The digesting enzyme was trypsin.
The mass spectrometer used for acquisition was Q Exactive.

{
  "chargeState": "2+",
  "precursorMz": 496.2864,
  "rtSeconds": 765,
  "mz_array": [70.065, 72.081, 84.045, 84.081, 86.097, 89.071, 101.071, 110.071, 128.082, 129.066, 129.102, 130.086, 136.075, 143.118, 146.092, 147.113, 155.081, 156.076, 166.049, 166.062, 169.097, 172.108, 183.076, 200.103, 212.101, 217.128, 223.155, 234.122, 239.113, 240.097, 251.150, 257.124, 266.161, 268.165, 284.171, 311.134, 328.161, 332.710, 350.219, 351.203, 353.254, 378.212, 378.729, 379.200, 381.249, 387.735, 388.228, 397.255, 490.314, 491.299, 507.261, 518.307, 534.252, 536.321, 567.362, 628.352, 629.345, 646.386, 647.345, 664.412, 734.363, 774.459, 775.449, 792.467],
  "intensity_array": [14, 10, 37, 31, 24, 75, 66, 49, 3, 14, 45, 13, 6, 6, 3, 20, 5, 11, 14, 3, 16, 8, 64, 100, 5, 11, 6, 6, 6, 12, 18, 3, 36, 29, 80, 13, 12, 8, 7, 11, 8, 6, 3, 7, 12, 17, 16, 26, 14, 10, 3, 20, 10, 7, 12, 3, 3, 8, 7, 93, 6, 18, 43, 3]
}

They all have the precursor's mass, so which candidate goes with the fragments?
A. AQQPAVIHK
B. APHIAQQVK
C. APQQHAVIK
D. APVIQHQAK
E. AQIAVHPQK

Option A, AQQPAVIHK.

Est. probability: 99%
Peak assignments:
* 147.113 = y1
* 284.171 = y2
* 397.255 = y3
* 567.362 = y5
* 664.412 = y6
* 332.710 = y6^2
* 792.467 = y7
* 200.103 = b2
* 328.161 = b3
* 129.102 = y1-18
* 130.086 = y1-17
* 266.161 = y2-18
* 775.449 = y7-17
* 388.228 = y7-17^2
* 183.076 = b2-17
* 311.134 = b3-17
* 172.108 = a2
* 169.097 = int PA
* 223.155 = int IH-28
* 251.150 = int IH
* 257.124 = int QQ
* 268.165 = int PAV
* 350.219 = int VIH
* 381.249 = int PAVI
* 518.307 = int PAVIH
* 70.065 = P immonium
* 72.081 = V immonium
* 84.045 = Q-17 immonium
* 84.081 = K-17 immonium
* 86.097 = L/I immonium
* 101.071 = Q immonium
* 110.071 = H immonium